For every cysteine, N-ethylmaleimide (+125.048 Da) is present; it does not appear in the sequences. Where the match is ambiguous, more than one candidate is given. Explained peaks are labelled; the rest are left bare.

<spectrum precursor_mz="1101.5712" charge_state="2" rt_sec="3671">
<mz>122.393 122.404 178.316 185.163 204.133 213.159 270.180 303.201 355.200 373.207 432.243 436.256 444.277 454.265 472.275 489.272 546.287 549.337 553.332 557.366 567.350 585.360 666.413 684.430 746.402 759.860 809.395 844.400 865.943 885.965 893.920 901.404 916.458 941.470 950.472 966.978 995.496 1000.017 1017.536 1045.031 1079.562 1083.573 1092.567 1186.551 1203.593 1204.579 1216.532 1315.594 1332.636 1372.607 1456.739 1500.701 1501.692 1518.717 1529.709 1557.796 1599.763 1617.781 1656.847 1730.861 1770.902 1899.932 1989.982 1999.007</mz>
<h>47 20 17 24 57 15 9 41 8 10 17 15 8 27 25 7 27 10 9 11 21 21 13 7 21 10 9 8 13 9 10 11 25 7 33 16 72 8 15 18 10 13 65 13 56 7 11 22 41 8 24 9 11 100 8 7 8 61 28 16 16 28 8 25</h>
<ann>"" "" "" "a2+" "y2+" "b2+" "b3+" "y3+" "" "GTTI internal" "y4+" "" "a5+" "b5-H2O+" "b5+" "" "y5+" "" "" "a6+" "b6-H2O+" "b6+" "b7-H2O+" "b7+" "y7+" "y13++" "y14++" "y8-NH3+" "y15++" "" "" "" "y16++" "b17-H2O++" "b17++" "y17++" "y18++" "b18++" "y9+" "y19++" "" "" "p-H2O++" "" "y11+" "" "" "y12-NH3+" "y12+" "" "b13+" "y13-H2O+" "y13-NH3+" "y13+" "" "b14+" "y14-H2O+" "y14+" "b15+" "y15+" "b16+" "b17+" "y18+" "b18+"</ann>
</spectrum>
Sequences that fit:
- IVGTTIVWEGERDTVNEVGK, probability 99%
Modifications: none
Explained intensity: 83%
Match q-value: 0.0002
Neutral mass: 2201.128 Da

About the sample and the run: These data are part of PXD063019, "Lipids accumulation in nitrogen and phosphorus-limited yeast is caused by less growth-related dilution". Species in the dataset: Yarrowia lipolytica and Rhodotorula toruloides. The sample: strain: IFO0880; material: cells; method: label-free data-dependent acquisition, Orbitrap Fusion Lumos. The digestion used trypsin. The technique used to fragment the peptides was HCD.